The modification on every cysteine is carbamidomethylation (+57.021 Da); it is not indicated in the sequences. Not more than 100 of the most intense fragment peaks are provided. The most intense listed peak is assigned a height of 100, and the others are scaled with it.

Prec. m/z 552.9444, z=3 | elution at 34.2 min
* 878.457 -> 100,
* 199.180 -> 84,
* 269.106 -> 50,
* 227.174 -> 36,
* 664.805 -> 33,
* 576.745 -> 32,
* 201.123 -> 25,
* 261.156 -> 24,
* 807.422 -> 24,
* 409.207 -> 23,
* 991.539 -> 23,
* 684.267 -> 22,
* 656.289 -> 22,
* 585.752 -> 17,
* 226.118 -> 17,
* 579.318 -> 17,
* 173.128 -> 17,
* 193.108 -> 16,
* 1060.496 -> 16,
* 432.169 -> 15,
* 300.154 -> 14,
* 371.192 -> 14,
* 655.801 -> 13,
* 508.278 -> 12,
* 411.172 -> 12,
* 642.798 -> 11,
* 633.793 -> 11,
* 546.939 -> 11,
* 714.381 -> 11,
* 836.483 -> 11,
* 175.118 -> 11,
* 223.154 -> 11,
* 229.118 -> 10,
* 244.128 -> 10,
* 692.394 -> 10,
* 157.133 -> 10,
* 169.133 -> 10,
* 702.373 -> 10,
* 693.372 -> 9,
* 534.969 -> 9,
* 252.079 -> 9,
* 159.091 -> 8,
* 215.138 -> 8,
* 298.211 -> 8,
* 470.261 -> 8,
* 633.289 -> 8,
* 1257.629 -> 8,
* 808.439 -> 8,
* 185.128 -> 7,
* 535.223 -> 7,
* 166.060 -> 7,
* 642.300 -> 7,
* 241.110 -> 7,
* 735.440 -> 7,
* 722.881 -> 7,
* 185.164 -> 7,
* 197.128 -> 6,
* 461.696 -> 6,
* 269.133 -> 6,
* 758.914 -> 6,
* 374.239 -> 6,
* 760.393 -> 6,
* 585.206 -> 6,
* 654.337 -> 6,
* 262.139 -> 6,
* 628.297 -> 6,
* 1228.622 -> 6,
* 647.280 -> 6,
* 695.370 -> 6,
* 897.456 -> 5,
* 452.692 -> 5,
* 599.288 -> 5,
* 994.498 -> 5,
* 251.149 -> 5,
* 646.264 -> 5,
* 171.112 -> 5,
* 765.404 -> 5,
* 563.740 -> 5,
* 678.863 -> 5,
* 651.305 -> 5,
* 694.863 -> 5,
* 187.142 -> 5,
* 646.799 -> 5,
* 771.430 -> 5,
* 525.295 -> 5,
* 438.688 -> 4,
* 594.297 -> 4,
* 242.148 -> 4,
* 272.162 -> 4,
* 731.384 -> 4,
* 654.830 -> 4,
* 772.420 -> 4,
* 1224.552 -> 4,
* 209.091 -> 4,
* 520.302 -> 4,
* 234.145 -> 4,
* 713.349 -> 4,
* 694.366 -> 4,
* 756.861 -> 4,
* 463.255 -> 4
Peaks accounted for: a2 241.110, y2-17 244.128, y2 261.156, b2 269.106, y3 374.239, b8^2 411.172, b9-18^2 452.692, b9^2 461.696, TFTL internal 463.255, b10^2 535.223, precursor-18^3 546.939, b11-18^2 576.745, b6 585.206, b11^2 585.752, b12-18^2 633.289, b12-18^2 13C 633.793, b12^2 642.300, b7 684.267, y13^2 694.863, y13^2 13C 695.370, y6 735.440, y14^2 760.393, y7 836.483
ID: HMDGSGVHTFTLINK
Chance of being right: 99%
Lower-ranked matches: n/a
Mods: none | Cleavages seen: 10 of 14 | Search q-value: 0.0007 | Precursor neutral mass: 1655.811 Da | Order not shown by the fragments: D3-G6, N14-K15

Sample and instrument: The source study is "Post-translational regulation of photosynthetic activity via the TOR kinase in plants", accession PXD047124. Taxon: Nicotiana benthamiana. enzyme=trypsin. The fragmentation method was HCD, and the measurements were made on Q Exactive.